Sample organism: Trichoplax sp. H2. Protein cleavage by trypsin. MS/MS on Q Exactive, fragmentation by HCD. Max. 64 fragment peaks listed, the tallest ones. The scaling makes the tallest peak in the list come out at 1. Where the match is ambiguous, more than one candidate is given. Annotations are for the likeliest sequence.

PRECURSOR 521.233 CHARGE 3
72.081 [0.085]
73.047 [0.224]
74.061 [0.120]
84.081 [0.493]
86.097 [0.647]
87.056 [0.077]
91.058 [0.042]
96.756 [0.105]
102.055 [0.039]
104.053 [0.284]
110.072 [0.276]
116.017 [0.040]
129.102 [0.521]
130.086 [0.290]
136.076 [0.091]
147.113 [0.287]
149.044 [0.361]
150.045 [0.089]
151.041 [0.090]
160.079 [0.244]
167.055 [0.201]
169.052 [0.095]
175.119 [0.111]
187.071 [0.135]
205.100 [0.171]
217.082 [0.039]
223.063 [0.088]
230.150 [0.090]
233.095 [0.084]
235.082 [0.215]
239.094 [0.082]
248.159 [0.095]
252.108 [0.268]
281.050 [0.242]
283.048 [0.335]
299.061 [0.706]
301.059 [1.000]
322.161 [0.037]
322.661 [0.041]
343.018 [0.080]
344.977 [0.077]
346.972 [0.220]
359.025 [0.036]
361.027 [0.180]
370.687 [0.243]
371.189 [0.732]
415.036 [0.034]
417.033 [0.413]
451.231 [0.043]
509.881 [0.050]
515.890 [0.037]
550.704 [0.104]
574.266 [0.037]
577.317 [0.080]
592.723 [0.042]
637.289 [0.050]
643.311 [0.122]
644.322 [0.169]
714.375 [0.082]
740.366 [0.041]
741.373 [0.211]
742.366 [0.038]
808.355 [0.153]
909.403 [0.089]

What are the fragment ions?
147.11 y(1) +K; 74.06 y(1)(2+); 248.16 y(2) +T; 577.32 y(5) +DTI; 714.38 y(6) +H; 574.27 y(9)(2+) +C(cam)C(cam)L; 252.11 b(2) +NH; 550.70 b(8)(2+); 129.10 y(1)-18; 130.09 y(1)-17; 230.15 y(2)-18; 235.08 b(2)-17; 87.06 a(1); 84.08 imm. K-17; 86.10 imm. L/I; 110.07 imm. H; 136.08 imm. Y

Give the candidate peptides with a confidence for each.
NHYC(cam)C(cam)LHDTITK - near certain

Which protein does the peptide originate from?
Proteasome activator PA28 C-terminal domain-containing protein (TRIADDRAFT_22387, B3RQI2, Trichoplax adhaerens), residues 118 to 129.